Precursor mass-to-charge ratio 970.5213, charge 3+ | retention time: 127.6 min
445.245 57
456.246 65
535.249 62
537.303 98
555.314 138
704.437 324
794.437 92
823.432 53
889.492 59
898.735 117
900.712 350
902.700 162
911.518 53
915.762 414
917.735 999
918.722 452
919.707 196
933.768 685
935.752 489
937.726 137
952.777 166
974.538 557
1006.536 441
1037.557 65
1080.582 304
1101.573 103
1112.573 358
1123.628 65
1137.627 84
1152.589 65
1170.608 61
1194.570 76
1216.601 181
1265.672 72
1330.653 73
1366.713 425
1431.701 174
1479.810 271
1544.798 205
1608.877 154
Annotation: 704.437 [y_6] | 1101.573 [y_9 +YSM[+15.9949]] | 1216.601 [y_10 +D] | 1006.536 [y_18^2] | 1112.573 [y_20^2 +PD] | 1479.810 [y_13-CH4SO] | 1080.582 [y_20-CH4SO^2] | 456.246 [b_5-H2O] | 555.314 [b_6-H2O]
Ranking:
#1 LTTSAVLPDPATAKLTLDYSM[+15.9949]PYLALK (60%)

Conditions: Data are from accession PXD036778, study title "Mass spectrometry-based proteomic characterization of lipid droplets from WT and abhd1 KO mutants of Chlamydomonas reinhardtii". The sample was sourced from Chlamydomonas reinhardtii. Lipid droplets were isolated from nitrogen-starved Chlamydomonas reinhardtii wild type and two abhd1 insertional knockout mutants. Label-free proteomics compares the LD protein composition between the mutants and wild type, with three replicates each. Lipid droplets isolated by sucrose gradient flotation from French-press lysed N-starved cells, detergent and salt washed, trypsin digested, nanoLC-MS/MS on Q Exactive HF, label-free. Experimental condition: material: isolated lipid droplets; treatment: nitrogen starvation; genotype: abhd1-2 knockout. The digestion used trypsin. Instrument | Q Exactive HF.